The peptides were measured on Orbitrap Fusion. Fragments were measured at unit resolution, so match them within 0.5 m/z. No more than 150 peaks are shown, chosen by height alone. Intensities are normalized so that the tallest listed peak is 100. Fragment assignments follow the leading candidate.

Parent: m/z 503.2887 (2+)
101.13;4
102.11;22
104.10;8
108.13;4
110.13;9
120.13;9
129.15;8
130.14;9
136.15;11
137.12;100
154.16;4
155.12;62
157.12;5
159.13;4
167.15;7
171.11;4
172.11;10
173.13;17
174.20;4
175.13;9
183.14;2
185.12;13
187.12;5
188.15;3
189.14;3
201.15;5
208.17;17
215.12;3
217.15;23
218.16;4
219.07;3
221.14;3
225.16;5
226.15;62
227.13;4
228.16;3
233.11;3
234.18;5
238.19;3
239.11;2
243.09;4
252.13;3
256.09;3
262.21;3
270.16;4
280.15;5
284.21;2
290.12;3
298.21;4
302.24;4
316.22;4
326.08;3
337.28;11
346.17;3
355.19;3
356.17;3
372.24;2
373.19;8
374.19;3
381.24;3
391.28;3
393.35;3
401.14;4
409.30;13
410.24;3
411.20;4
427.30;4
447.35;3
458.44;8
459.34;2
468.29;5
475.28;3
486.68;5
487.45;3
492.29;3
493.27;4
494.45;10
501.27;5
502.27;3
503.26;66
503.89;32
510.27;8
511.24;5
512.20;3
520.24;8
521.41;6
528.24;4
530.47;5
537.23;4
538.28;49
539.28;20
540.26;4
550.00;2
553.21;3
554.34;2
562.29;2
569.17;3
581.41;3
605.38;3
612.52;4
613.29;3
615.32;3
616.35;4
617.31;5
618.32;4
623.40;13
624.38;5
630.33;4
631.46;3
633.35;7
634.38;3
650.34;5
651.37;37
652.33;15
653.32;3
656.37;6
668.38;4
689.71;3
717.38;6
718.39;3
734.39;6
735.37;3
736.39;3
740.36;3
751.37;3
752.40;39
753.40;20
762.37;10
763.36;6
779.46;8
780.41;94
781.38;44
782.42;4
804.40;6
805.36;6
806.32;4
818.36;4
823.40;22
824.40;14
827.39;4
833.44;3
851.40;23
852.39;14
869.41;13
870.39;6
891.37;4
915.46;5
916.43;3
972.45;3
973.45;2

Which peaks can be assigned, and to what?
y1-H2O 137.12; b6 780.41; y2 226.15; y1 155.12; b4 538.28; b6 13C 781.38; b5 651.37; b7 851.40; b4 13C 539.28; y2-H2O 208.17; b5 13C 652.33; b7 13C 852.39; b3 409.30; a5 623.40; y3-H2O 337.28; b6-H2O 762.37; p-H2O++ 494.45; b4-H2O 520.24; b5-H2O 633.35; y4 468.29; b2 280.15; y3 355.19; b3-H2O 391.28; b3 13C 410.24; a3 381.24; b2-H2O 262.21; b7-H2O 833.44

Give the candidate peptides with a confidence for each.
R(+10)LEELEAK(+8) (confidence 99%)

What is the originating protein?
Eukaryotic translation initiation factor 5B (EIF5B, O60841), residues 368 to 375.

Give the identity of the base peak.
The m/z 137.12 peak is y1-H2O, meaning the last residue (K), charge 1+ after loss of water.

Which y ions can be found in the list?
y1, y2, y3 and y4.

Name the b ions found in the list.
b2, b3, b4, b5, b6 and b7.